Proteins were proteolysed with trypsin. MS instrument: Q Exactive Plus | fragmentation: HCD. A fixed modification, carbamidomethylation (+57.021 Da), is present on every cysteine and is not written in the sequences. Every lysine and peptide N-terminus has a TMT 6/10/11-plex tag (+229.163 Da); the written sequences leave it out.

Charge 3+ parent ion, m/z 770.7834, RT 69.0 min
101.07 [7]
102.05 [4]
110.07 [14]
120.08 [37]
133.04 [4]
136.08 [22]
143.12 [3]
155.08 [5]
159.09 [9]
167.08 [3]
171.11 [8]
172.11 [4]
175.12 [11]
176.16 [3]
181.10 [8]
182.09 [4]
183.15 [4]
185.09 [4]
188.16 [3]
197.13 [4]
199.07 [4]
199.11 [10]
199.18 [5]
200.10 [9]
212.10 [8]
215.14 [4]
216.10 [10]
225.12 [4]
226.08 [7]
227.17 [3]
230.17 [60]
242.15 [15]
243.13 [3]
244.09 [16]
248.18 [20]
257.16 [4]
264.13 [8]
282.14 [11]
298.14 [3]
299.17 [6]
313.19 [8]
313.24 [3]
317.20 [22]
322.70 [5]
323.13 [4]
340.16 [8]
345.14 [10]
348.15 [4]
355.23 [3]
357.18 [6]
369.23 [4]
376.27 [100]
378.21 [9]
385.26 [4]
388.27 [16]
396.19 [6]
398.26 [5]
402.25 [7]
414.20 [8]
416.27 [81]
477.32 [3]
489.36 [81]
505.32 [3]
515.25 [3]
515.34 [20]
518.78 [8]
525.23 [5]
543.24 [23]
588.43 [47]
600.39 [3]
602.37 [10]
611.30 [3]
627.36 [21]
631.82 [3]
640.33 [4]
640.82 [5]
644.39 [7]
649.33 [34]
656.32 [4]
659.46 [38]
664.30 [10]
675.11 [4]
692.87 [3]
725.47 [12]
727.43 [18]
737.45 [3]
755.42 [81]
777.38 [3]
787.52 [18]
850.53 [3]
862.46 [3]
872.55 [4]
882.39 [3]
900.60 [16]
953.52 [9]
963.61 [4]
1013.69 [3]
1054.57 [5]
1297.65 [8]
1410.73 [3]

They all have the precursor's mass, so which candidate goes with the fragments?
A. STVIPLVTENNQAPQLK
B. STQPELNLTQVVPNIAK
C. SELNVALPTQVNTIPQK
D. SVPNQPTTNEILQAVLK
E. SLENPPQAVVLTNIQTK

Option D: SVPNQPTTNEILQAVLK. Matched b and y ions per candidate: 3 for A, 2 for B, 2 for C, 15 for D and 3 for E.

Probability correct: 99%
Matched peaks: 101.07 is imm(Q); 102.05 is imm(E); 143.12 is internal-AV-CO; 171.11 is internal-AV; 172.11 is internal-QA-CO; 181.10 is internal-PT-H2O; 197.13 is internal-VP; 199.11 is internal-PT; 199.18 is internal-IL-CO; 200.10 is internal-QA; 212.10 is internal-PN; 215.14 is internal-EI-CO; 216.10 is internal-TN; 225.12 is internal-EI-H2O; 226.08 is internal-NE-H2O; 227.17 is internal-IL; 230.17 is intact tag; 242.15 is internal-LQ; 243.13 is internal-EI; 244.09 is internal-NE; 299.17 is internal-QAV; 313.19 is internal-LQA; 317.20 is b1; 340.16 is internal-PNQ; 345.14 is internal-TNE; 355.23 is internal-ILQ; 357.18 is internal-NEI; 376.27 is y1; 388.27 is a2; 398.26 is b2-H2O; 414.20 is internal-PTTN; 416.27 is b2; 489.36 is y2; 543.24 is internal-PTTNE; 588.43 is y3; 627.36 is b4; 656.32 is internal-PTTNEI; 659.46 is y4; 727.43 is a5; 755.42 is b5; 787.52 is y5; 900.60 is y6; 953.52 is b7; 1013.69 is y7; 1054.57 is b8; 1297.65 is b10; 1410.73 is b11